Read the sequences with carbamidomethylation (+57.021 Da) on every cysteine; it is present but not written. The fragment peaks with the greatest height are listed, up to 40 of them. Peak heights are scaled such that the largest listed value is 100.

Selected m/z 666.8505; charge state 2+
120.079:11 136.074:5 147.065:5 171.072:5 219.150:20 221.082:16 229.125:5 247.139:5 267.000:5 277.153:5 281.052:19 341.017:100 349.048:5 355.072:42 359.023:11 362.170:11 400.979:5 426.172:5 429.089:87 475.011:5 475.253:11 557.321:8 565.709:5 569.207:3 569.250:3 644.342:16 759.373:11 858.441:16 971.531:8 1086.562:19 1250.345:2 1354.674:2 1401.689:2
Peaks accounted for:
644.342	y5+
759.373	y6+
858.441	y7+
971.531	y8+
1086.562	y9+
247.139	b2+
362.170	b3+
475.253	b4+
219.150	a2+
120.079	immonium F
Candidate: FVDLVDNQNLR [high]
Molecular formula: C58H93N17O19 | Monoisotopic mass: 1331.6834 Da | Mass error: +2.3 ppm | Share of listed intensity explained: 26% | Backbone bonds with an ion: 5 of 10 | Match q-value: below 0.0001 | Neutral mass: 1331.686 Da | Order not shown by the fragments: F1-V2, N7-R11

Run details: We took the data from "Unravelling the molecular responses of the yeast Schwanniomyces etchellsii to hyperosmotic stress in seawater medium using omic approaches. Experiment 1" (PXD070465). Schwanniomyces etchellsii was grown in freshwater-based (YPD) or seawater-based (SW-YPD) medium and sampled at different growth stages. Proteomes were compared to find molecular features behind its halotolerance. The sample: organism: Schwanniomyces etchellsii; strain: CECT 11406; material: yeast cells. Digestion: trypsin. Data were collected on TripleTOF 6600+.